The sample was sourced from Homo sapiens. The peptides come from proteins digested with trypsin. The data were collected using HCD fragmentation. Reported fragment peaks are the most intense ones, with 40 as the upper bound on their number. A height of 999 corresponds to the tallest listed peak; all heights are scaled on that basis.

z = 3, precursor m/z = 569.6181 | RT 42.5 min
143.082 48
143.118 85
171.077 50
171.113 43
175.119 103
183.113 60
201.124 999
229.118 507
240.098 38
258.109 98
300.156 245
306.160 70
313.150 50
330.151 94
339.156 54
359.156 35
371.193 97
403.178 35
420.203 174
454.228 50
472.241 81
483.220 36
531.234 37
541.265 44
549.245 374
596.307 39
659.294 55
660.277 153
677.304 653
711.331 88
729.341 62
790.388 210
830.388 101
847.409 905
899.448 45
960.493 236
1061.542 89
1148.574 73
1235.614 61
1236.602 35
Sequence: DLAATSSTLGLQENMR (99%)
PTMs: none; Elemental formula: C69H119N21O27S; Theoretical neutral mass: 1705.8305 Da
Peak annotations:
143.082  internal-AA
143.118  internal-LG-28
171.113  internal-LG
175.119  y1
201.124  a2
229.118  b2
240.098  internal-QE-18
258.109  internal-QE
300.156  b3
306.160  y2
330.151  y5-18^2
339.156  y5^2
371.193  b4
403.178  y3-17
420.203  y3
454.228  b5-18
472.241  b5
531.234  y4-18
541.265  b6-18
549.245  y4
659.294  y5-18
660.277  y5-17
677.304  y5
729.341  b8-18
790.388  y6
830.388  y7-17
847.409  y7
899.448  b10-18
960.493  y8
1061.542  y9
1148.574  y10
1235.614  y11